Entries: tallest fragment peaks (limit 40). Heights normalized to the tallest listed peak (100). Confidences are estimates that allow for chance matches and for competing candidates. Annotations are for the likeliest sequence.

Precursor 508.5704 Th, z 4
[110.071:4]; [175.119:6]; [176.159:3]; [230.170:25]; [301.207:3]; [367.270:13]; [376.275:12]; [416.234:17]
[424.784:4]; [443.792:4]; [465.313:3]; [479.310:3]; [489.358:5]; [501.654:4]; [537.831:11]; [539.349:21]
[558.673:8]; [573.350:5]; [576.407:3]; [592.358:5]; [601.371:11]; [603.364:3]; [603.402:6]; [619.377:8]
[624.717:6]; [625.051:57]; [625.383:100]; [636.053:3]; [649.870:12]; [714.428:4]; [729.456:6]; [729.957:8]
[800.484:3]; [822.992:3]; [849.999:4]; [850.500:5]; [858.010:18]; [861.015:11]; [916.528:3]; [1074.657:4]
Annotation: 376.28: y1; 367.27: y2++; 424.78: y3++; 1074.66: y5; 537.83: y5++; 573.35: y6++; 501.65: y7+++; 539.35: y8+++; 301.21: b1; 416.23: b2; 443.79: b4++; 479.31: b5++; 592.36: b7++; 649.87: b8++; 230.17: intact tag
Shortlist: {"[+229.1629]-ADIK[+229.1629]APEDK[+229.1629]K[+229.1629]": 0.99}
Modified residues: a TMT 6/10/11-plex tag on the N-terminus, a TMT 6/10/11-plex tag on K4, a TMT 6/10/11-plex tag on K9 and a TMT 6/10/11-plex tag on K10
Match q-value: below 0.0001
Source protein: ATP synthase F(1) complex subunit gamma, mitochondrial (Atp5f1c, Q91VR2)

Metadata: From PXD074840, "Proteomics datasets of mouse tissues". Organism(s): Mus musculus. Recorded for this sample: strain: C57BL/6N; sex: male and female mixed in TMT set. Digestion enzyme: trypsin. The mass spectrometer used was Orbitrap Exploris 240, with HCD as the fragmentation method.